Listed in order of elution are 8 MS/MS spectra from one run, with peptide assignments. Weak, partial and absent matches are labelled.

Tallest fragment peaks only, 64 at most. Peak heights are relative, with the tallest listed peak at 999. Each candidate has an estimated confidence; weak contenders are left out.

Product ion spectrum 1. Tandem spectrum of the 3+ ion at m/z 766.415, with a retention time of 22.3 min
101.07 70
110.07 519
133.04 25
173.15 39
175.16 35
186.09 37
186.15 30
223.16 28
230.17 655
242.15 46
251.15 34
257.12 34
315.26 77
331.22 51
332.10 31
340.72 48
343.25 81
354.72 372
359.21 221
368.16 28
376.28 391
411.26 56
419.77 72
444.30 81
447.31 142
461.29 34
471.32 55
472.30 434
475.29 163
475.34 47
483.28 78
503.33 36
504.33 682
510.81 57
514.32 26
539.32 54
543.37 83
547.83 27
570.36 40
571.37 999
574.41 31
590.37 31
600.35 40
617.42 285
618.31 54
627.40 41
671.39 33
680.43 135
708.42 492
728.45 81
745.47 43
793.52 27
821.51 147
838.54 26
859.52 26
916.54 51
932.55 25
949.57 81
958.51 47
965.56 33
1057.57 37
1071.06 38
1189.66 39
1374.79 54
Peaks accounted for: nothing assigned
Interpretation: no confident match

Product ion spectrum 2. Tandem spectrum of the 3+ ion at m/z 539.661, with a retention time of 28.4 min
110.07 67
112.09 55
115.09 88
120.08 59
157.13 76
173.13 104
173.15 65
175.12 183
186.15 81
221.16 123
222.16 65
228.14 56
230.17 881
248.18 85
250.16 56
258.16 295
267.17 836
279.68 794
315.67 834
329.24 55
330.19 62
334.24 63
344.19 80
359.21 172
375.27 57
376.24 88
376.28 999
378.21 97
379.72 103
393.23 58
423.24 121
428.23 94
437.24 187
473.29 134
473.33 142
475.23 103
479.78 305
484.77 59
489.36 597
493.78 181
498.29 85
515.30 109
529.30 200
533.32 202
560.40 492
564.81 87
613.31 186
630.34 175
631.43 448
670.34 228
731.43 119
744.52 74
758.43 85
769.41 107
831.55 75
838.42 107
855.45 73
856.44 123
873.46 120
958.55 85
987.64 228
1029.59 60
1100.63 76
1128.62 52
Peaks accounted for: 112.09 is Imm-R-NH3 | 230.17 is whole tag | 258.16 is b2²⁺ | 315.67 is b3²⁺ | 344.19 is b4²⁺ | 359.21 is b1 | 376.28 is y1 | 428.23 is b6-H2O²⁺ | 437.24 is b6²⁺ | 484.77 is b7-H2O²⁺ | 489.36 is y2 | 493.78 is b7²⁺ | 498.29 is b2-NH3 | 529.30 is b8²⁺ | 560.40 is y3 | 564.81 is b9²⁺ | 613.31 is b3-NH3 | 630.34 is b3 | 631.43 is y4 | 670.34 is b4-NH3 | 744.52 is y5 | 769.41 is b5-NH3 | 831.55 is y6 | 855.45 is b6-H2O | 856.44 is b6-NH3 | 873.46 is b6 | 987.64 is y8 | 1100.63 is a9 | 1128.62 is b9
Interpretation: [+229.1629]-ERN[+0.9840]GVSLAALK[+229.1629] [99%]
Intensity explained: 60%
Backbone bonds with an ion: 10 of 10

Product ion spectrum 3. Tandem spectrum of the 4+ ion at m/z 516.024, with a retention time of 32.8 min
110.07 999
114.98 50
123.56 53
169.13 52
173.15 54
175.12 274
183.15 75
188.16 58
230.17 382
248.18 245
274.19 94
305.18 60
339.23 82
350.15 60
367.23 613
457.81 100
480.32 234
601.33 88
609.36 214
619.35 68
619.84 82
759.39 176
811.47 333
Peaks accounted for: 110.07 is Imm-H | 175.12 is y1 | 230.17 is whole tag | 305.18 is b3²⁺ | 339.23 is a1 | 350.15 is int(PDH) | 367.23 is b1 | 480.32 is b2 | 601.33 is y5-CH4SO | 609.36 is b3 | 811.47 is y7-CH4SO
Interpretation: [+229.1629]-HLEINPDHPIM[+15.9949]ETLR with an M+1 precursor [30%]; alternatively [+229.1629]-HLEINPDHP[+15.9949]IMETLR with an M+1 precursor [10%]; alternatively [+229.1629]-HLEINP[+15.9949]DHPIMETLR with an M+1 precursor [10%]

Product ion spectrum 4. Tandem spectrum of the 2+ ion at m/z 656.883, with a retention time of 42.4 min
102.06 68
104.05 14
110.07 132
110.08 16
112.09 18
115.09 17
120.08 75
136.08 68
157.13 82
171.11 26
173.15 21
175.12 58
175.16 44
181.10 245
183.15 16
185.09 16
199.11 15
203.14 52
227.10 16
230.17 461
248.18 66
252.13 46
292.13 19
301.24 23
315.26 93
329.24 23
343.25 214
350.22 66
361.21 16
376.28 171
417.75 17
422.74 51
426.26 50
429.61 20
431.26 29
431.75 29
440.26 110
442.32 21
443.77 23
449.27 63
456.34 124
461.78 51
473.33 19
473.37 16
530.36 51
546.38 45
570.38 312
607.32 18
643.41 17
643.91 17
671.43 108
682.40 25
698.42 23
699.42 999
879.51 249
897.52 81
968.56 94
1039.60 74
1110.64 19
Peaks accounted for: 102.06 is Imm-E | 171.11 is int(PT-CO) | 181.10 is int(PT-H2O) | 199.11 is int(PT) | 203.14 is y2 | 227.10 is int(EP) | 230.17 is whole tag | 315.26 is a1 | 343.25 is b1 | 456.34 is b2 | 570.38 is b3 | 671.43 is a4 | 682.40 is b4-NH3 | 699.42 is b4 | 879.51 is b6-H2O | 897.52 is b6 | 968.56 is b7 | 1039.60 is b8 | 1110.64 is b9
Interpretation: [+229.1629]-IINEPTAAAIA [99%]
Intensity explained: 66%
Backbone bonds with an ion: 8 of 10
Peptide ends: one end was not made by the enzyme

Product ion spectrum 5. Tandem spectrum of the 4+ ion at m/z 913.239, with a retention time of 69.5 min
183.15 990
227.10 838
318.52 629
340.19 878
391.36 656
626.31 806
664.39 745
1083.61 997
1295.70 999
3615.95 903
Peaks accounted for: 340.19 is int(PEI) | 664.39 is b4 | 1083.61 is y7 | 1295.70 is y9
Interpretation: [+229.1629]-YASIC[+57.0215]QQNGIVPIVEPEILPDGEHDLK[+229.1629]R with an M+1 precursor [60%]

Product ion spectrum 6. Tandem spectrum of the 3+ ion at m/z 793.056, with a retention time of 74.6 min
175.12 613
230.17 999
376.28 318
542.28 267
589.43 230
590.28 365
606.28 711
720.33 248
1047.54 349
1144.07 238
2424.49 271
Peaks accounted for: 175.12 is y1 | 230.17 is whole tag | 590.28 is b3 | 720.33 is y6 | 1047.54 is y9
Interpretation: [+229.1629]-NMDP[+15.9949]LNDNVATLLNQSTDR with an M+1 precursor [90%]
Intensity explained: 56%
Backbone bonds with an ion: 4 of 18
Protein match: Myosin-9 isoform X1 (myh9b, A0AC58J082)

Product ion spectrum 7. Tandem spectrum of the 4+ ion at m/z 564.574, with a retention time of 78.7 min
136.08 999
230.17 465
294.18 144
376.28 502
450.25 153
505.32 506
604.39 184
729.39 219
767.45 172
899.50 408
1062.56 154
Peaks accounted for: 136.08 is Imm-Y | 230.17 is whole tag | 294.18 is y3-NH3²⁺ | 376.28 is y1 | 450.25 is b6²⁺ | 505.32 is y2 | 604.39 is y3 | 729.39 is b4 | 767.45 is y4 | 899.50 is b6 | 1062.56 is b7
Interpretation: [+229.1629]-HSQFIGYPITLYVEK[+229.1629] with an M+2 precursor [99%]
Intensity explained: 100%
Backbone bonds with an ion: 7 of 14
Protein match: Heat shock protein HSP 90-beta (hsp90ab1, O57521)

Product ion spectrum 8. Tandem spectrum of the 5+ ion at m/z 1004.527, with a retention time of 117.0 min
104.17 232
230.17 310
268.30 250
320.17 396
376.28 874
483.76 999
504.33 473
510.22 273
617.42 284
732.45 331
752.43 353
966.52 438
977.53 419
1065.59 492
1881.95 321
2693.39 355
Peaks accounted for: 230.17 is whole tag | 320.17 is b4²⁺ | 376.28 is y1 | 483.76 is b7²⁺ | 504.33 is y2 | 510.22 is int(PPEAD) | 617.42 is y3 | 732.45 is y4 | 752.43 is b5 | 966.52 is b7 | 977.53 is y7 | 1065.59 is b8
Interpretation: [+229.1629]-HSNALVDVLPPEADSSIMMLTSDQK[+229.1629]PDVLYSDIGGMDIQK[+229.1629] with an M+1 precursor [60%]

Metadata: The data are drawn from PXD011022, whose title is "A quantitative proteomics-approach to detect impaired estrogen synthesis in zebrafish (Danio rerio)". The sample comes from Danio rerio. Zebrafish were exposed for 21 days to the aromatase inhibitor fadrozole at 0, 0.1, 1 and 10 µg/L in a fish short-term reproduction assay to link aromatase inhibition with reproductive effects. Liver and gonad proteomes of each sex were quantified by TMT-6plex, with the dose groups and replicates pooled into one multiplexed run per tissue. The sample: material: testis; time: 21 days exposure. Digestion was done with trypsin. The spectra were recorded on Q Exactive.